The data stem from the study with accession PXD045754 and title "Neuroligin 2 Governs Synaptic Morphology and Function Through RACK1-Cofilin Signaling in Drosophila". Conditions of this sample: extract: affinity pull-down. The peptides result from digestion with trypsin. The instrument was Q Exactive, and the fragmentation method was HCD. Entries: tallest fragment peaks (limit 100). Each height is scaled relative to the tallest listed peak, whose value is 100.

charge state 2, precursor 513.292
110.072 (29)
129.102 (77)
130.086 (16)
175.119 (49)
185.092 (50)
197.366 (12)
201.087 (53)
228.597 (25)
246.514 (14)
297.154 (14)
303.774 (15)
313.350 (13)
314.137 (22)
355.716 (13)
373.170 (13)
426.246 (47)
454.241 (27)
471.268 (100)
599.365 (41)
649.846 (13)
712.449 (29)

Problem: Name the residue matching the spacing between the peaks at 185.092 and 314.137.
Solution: It works out to 129.045, which fits glutamate (E) (residue mass 129.043).

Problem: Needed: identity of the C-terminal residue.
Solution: Arginine, symbol R.

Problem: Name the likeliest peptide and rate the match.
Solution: (+42.01)-AAEIKPAQR, 99%

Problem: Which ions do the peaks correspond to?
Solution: 175.119 y1, 471.268 y4, 599.365 y5, 712.449 y6, 185.092 b2, 314.137 b3, 454.241 y4-NH3, 201.087 int(AE), 297.154 int(PAQ)